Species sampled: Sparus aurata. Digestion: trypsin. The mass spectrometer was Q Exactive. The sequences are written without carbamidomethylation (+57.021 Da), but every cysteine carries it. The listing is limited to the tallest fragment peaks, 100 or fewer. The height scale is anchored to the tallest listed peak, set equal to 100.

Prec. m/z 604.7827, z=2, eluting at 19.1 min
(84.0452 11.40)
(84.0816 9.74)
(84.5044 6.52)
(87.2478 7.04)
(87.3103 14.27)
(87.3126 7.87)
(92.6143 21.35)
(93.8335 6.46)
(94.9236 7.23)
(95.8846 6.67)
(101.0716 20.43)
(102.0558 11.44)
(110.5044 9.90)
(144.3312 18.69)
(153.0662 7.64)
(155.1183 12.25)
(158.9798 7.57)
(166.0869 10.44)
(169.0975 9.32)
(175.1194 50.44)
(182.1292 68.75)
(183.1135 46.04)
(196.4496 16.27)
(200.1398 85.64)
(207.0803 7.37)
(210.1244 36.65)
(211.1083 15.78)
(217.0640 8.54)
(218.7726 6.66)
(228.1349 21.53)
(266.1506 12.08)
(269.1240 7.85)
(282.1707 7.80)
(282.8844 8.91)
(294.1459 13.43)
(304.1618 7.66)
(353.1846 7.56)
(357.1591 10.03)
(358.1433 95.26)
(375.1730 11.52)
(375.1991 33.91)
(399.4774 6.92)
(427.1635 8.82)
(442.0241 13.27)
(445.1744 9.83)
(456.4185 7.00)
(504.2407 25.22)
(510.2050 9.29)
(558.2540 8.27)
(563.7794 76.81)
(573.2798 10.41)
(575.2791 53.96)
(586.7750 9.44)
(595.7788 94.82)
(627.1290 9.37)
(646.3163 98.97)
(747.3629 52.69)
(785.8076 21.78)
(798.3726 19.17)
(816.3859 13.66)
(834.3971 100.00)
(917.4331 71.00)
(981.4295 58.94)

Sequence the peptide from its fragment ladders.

The precursor, m/z 604.7827 with charge state 2+, has neutral mass 1207.551 Da.

For the y series, read from the C-terminus and start from water plus a proton (19.018):
y1 175.1194: +156.1016 = R
y2 304.1618: +129.0424 = E
y3 375.1991: +71.0373 = A
y4 504.2407: +129.0416 = E
y5 575.2791: +71.0384 = A
y6 646.3163: +71.0372 = A
y7 747.3629: +101.0466 = T
y8 834.3971: +87.0342 = S
y9 981.4295: +147.0324 = M(+15.99)
What is left from the last y ion to MH+: 227.13 = possibly A + R, or L/I + N, or Q + V

Starting from a proton (1.007), the b series reads from the N-terminus:
b2 228.1349: +227.1276 = possibly A + R, or L/I + N, or Q + V
b3 375.1730: +147.0381 = M(+15.99)

These singly charged ions give only part of the sequence: [227.1276]M[+15.9949]STAAEAER.

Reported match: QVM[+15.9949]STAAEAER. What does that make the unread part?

The gap of 227.1276 is QV, calculated 227.127.
Its calculated mass is 1207.550 Da, and the precursor gives 1207.551.

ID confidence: 99%
Marked peaks:
84.0452 → immonium E-H2O
101.0716 → a1
102.0558 → immonium E
175.1194 → y1
200.1398 → a2
210.1244 → b2-H2O
211.1083 → b2-NH3
228.1349 → b2
304.1618 → y2
357.1591 → b3-H2O
358.1433 → b3-NH3
375.1730 → b3
375.1991 → y3
445.1744 → b4-NH3
504.2407 → y4
558.2540 → y5-NH3
575.2791 → y5
595.7788 → parent-H2O(2+)
646.3163 → y6
747.3629 → y7
816.3859 → y8-H2O
834.3971 → y8
917.4331 → y9-CH4SO
981.4295 → y9